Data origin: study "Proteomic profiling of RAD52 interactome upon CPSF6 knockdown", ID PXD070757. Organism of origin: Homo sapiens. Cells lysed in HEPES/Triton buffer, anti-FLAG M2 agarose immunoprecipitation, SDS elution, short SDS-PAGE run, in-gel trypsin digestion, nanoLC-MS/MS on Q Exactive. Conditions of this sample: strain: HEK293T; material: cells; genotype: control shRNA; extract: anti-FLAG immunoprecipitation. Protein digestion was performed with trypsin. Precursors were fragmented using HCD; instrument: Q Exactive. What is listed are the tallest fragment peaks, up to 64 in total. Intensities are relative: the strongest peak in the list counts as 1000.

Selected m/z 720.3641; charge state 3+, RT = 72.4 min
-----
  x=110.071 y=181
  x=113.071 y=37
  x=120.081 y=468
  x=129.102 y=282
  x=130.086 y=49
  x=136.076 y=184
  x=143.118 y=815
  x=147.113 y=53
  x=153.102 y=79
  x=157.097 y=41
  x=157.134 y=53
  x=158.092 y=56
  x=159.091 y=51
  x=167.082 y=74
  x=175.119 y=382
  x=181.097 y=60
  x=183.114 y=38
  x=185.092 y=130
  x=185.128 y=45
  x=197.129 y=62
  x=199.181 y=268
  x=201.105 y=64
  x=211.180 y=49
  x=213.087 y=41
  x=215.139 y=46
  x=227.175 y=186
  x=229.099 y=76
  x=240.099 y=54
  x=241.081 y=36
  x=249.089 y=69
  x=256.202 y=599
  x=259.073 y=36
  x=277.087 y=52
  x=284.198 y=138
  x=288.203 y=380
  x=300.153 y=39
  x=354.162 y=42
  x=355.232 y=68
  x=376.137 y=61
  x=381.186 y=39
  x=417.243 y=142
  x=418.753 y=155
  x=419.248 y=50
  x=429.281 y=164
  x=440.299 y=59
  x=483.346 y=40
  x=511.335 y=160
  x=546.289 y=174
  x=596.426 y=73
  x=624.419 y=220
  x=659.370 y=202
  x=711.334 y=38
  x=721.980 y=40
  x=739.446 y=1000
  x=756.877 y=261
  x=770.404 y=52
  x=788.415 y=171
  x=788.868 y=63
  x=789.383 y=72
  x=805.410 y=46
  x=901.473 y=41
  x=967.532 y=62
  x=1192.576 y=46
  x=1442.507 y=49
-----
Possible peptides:
1. [+57.0215]-RLLALDPMM[+15.9949]EQEIEEIR, medium, 70%
Fragment annotation:
  158.09 y1-NH3
  175.12 y1
  288.20 y2
  300.15 int. ALD
  376.14 int. PMM[+15.9949]
  417.24 y3
  418.75 b7^2
  440.30 b3
  511.34 b4
  546.29 y4
  596.43 a5
  624.42 b5
  659.37 y5
  739.45 b6
  770.40 y6-H2O
  788.42 y6
  967.53 b8